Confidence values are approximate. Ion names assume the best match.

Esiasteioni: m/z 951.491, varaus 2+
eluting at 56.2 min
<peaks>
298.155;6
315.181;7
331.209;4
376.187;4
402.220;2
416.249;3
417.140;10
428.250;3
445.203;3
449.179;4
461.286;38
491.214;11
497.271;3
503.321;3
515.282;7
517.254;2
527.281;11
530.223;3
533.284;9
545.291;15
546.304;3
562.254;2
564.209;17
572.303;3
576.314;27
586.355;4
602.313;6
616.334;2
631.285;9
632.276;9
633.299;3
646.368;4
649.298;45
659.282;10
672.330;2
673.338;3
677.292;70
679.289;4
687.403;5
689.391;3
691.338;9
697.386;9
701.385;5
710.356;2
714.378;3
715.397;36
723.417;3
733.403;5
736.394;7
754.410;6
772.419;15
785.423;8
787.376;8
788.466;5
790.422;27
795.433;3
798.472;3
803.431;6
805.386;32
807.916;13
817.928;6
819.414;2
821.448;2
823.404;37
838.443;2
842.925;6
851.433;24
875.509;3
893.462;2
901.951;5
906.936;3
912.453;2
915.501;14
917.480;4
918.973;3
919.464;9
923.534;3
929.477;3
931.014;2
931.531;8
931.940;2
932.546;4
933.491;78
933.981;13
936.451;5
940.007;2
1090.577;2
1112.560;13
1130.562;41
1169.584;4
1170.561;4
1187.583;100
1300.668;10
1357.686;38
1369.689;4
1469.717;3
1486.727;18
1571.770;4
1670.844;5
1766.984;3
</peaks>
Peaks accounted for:
ion	m/z
y3	331.21
y5	533.28
y6	646.37
y7	733.40
y8	790.42
y9	919.46
y10^2	517.25
y11	1130.56
y12	1187.58
y13	1300.67
y14	1357.69
y15	1486.73
y16^2	807.92
y17^2	851.43
y18^2	901.95
b4	416.25
b5	545.29
b6	602.31
b7	715.40
b8	772.42
b11	1112.56
b12	1169.58
b14	1369.69
b16	1571.77
b17	1670.84
y12-NH3	1170.56
y15-NH3	1469.72
y17-NH3^2	842.93
b5-H2O	527.28
b7-H2O	697.39
b8-H2O	754.41
a7	687.40
internal KEGL	428.25
Candidates, best first:
#1 VTSKEGLGPNEGSICVVGR - very high, 99%
Elemental formula: C79H136N24O28S; Calculated mass: 1900.9677 Da; Residues the ladder does not order: C15-V16, G18-R19

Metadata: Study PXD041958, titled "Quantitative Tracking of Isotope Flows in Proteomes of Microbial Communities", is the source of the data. Sample details: organism: acid mine drainage microbial community; material: biofilm; time: time point 0; setting: laboratory bioreactor, 40 °C, aerobic. The protease here was trypsin. How were the spectra acquired? On LTQ Orbitrap Velos, using CID.